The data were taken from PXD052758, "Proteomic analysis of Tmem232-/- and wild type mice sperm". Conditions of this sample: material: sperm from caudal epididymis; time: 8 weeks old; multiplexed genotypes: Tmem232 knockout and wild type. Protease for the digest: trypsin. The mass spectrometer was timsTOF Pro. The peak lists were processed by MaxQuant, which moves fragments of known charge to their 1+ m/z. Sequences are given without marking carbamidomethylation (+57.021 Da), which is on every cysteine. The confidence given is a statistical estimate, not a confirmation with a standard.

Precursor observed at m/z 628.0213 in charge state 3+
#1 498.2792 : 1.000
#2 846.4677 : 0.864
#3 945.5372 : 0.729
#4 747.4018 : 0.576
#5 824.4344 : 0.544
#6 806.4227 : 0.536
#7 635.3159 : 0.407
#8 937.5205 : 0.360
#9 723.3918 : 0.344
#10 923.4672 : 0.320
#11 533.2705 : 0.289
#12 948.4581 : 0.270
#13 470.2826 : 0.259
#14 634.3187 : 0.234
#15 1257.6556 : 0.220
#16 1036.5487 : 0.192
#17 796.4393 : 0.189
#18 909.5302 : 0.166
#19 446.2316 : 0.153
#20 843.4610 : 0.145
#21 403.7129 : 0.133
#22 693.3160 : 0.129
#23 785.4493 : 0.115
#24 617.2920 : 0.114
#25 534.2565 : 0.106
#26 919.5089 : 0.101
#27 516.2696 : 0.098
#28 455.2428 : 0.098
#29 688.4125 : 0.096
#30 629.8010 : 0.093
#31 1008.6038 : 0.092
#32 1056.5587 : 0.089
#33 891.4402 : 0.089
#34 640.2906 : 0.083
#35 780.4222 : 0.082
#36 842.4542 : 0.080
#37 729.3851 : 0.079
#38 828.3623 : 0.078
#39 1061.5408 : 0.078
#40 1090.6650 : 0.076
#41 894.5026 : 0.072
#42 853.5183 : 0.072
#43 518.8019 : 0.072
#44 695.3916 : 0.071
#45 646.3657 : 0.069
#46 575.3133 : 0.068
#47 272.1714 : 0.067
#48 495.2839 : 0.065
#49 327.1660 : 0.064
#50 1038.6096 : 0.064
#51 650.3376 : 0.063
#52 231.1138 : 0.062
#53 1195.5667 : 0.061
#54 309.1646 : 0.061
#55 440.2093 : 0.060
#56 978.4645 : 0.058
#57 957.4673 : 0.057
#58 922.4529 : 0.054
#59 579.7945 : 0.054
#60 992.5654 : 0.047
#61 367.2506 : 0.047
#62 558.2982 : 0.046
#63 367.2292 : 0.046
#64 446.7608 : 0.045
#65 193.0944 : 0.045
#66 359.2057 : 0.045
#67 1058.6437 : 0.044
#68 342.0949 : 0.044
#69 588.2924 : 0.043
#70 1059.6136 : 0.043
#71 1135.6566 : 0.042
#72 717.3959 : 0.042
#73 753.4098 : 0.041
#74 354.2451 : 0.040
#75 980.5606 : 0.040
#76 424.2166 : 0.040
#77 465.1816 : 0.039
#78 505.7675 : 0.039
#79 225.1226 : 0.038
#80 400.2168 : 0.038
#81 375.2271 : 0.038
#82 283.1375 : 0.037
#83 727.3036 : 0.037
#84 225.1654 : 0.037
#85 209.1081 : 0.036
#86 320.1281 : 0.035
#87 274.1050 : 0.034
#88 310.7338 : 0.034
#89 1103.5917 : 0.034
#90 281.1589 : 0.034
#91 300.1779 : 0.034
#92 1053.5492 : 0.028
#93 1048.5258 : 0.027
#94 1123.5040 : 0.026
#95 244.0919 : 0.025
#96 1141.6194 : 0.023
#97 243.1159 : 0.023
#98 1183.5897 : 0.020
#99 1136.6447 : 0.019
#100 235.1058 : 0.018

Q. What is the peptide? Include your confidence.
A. RNAGVPQTLVVITSSSPR - 99%

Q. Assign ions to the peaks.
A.
272.1714 → y2
327.1660 → int(PQT)
359.2057 → y3
403.7129 → b8-H2O++
446.2316 → y4
470.2826 → a5
498.2792 → b5
518.8019 → b10++
533.2705 → y5
617.2920 → y6-NH3
634.3187 → y6
695.3916 → a7
723.3918 → b7
729.3851 → y7-H2O
747.4018 → y7
796.4393 → a8
806.4227 → b8-H2O
824.4344 → b8
846.4677 → y8
909.5302 → a9
919.5089 → b9-H2O
937.5205 → b9
945.5372 → y9
1135.6566 → b11

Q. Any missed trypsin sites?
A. The count is 1, after R1.

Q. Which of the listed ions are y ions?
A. y2, y3, y4, y5, y6, y7, y8 and y9.